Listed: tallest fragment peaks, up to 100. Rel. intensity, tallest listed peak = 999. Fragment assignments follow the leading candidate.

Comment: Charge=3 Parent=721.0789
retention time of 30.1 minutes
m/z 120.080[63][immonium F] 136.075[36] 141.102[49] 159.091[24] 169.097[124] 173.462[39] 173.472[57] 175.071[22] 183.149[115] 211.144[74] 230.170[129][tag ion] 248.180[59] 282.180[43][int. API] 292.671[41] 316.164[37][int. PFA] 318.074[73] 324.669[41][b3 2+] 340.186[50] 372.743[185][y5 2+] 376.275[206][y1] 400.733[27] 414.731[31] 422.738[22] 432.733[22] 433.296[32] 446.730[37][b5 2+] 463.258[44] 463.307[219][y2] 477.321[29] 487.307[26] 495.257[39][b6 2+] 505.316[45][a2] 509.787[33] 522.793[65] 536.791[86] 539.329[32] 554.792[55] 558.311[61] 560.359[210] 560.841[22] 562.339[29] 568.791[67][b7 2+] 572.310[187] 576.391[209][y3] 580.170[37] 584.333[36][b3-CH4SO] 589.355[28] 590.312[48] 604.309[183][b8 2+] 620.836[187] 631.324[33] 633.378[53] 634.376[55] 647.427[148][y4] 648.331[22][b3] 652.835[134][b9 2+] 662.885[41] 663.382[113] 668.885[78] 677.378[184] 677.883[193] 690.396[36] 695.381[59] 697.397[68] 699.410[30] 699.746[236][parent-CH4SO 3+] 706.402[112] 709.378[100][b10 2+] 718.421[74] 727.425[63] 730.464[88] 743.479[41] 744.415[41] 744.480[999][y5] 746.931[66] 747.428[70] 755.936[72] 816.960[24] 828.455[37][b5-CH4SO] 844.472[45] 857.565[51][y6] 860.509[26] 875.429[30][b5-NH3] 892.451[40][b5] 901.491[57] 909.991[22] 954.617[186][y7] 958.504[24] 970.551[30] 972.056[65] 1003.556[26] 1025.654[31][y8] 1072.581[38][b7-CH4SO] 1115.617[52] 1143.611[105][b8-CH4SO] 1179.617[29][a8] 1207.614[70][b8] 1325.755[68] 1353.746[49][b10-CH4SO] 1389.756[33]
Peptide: [TMT6plex]-M[Oxidation]RDPFPFAPIPALSK[TMT6plex]
Match probability: 99%
Alternative assignments: none in contention
Modifications: a TMT 6/10/11-plex tag on the N-terminus, oxidation on M1 and a TMT 6/10/11-plex tag on K15
Chemical formula: C96[13C]8H163N21[15N]2O24S
Monoisotopic mass: 2160.2171 Da
Error: -1.0 ppm
Matched intensity: 48%
Bonds covered: 11 of 14
From protein: TRAM, LAG1 and CLN8 domain-containing protein (CTHT_0003270, G0RZK4)
Protein positions: 1-15
Stretches of unproven order: M1-D3, P4-F5

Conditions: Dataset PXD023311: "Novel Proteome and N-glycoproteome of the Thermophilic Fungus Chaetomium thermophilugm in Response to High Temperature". Source species: Thermochaetoides thermophila. Proteolytic enzyme: trypsin. Data were collected with HCD fragmentation on Q Exactive Plus.